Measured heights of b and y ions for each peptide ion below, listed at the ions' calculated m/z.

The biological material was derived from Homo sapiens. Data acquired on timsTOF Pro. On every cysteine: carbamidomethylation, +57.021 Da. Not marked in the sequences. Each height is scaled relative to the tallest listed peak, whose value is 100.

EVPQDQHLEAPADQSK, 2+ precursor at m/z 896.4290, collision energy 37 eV
<peaks>
m=548.267 h=72 y5
m=569.257 h=34 b5
m=645.320 h=100 y6
m=716.357 h=93 y7
m=845.400 h=75 y8
m=947.458 h=35 b8
m=958.484 h=44 y9
m=1095.543 h=25 y10
m=1147.538 h=39 b10
</peaks>

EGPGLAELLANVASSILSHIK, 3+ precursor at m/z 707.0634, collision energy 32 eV
<peaks>
m=284.124 h=20 b3
m=299.190 h=3 y5(2+)
m=341.146 h=30 b4
m=397.256 h=27 y3
m=442.764 h=57 y8(2+)
m=454.230 h=55 b5
m=478.282 h=36 y9(2+)
m=484.288 h=47 y4
m=525.267 h=37 b6
m=584.838 h=36 y11(2+)
m=597.372 h=41 y5
m=620.356 h=59 y12(2+)
m=654.309 h=21 b7
m=676.898 h=19 y13(2+)
m=710.456 h=23 y6
m=733.440 h=27 y14(2+)
m=767.393 h=24 b8
m=797.488 h=40 y7
m=797.962 h=100 y15(2+)
m=833.480 h=63 y16(2+)
m=880.477 h=31 b9
m=884.520 h=23 y8
m=890.022 h=33 y17(2+)
m=918.533 h=27 y18(2+)
m=951.515 h=19 b10
m=955.557 h=81 y9
m=967.060 h=42 y19(2+)
m=987.039 h=20 b20(2+)
m=995.570 h=26 y20(2+)
m=1054.625 h=23 y10
m=1065.557 h=10 b11
m=1168.668 h=20 y11
m=1239.706 h=34 y12
</peaks>

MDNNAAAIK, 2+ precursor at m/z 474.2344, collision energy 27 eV
<peaks>
m=260.197 h=83 y2
m=331.234 h=89 y3
m=587.351 h=100 y6
m=617.235 h=10 b6
m=701.394 h=10 y7
m=816.421 h=43 y8
</peaks>